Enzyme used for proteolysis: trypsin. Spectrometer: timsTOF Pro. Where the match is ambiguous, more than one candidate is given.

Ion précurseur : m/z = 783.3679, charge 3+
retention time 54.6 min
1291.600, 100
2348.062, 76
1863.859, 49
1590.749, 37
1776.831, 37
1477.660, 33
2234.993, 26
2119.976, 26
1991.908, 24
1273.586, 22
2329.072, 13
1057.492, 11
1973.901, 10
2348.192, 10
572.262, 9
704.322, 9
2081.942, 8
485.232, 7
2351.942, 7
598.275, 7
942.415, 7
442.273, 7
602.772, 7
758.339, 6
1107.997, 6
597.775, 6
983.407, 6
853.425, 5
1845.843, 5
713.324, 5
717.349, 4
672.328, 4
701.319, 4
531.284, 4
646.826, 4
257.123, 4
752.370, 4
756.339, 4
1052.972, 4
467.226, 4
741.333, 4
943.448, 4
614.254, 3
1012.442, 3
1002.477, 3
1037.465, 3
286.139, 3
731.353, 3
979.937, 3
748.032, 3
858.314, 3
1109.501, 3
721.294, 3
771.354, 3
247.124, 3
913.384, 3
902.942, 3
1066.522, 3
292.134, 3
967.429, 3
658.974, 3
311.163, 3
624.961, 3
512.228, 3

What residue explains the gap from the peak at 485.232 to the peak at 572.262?
That is a gap of 87.030, so it matches serine (S) (residue mass 87.032).

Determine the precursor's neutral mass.
In daltons, 2347.082, from (m/z − 1.00728) × 3.

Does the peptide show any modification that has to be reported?
None.

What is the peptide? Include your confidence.
IDGAQSWLADPHGGPEGEENIR (confidence 99%)

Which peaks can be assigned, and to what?
531.284 (y4), 717.349 (y6), 943.448 (y8), 597.775 (y11++), 1477.660 (y14), 1590.749 (y15), 1776.831 (y16), 1863.859 (y17), 1991.908 (y18), 2119.976 (y20), 2234.993 (y21), 286.139 (b3), 485.232 (b5), 572.262 (b6), 758.339 (b7), 1057.492 (b10), 1291.600 (b12), 1845.843 (y17-H2O), 1973.901 (y18-H2O), 1109.501 (y21-NH3++), 467.226 (b5-H2O), 853.425 (b8-H2O), 1273.586 (b12-H2O), 257.123 (int GAQ), 598.275 (y11++ isotope)

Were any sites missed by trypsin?
It has none.

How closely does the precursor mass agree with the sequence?
Using the theoretical m/z of 783.3682, one obtains an error of -0.4 ppm.

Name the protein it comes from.
Vinculin (LOC113055776, A0A6P6L322, Carassius auratus), residues 389 to 410; the same sequence is also encoded elsewhere (other genes: 13).